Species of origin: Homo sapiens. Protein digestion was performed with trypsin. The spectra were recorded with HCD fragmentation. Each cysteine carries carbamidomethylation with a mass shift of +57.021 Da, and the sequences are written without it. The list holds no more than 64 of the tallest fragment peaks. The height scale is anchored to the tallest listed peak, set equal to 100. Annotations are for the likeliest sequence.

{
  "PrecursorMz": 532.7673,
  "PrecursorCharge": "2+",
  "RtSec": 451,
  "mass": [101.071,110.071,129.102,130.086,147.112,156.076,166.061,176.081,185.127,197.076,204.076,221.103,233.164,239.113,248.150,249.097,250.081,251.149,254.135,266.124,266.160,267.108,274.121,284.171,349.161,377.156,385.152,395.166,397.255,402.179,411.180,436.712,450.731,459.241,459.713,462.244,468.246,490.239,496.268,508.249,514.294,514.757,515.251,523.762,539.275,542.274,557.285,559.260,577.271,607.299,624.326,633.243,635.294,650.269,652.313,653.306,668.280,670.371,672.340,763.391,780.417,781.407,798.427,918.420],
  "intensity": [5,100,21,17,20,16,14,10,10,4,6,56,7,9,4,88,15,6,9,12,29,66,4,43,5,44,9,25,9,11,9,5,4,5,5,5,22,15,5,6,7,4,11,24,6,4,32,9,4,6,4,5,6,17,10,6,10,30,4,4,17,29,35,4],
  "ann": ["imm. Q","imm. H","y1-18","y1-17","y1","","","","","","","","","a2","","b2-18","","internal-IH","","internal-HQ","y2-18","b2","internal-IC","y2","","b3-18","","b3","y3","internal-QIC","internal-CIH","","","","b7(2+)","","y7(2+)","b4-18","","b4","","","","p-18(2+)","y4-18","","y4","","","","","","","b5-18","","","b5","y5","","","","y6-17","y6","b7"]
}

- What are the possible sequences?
  EHQICIHK
Estimated confidence: 0.99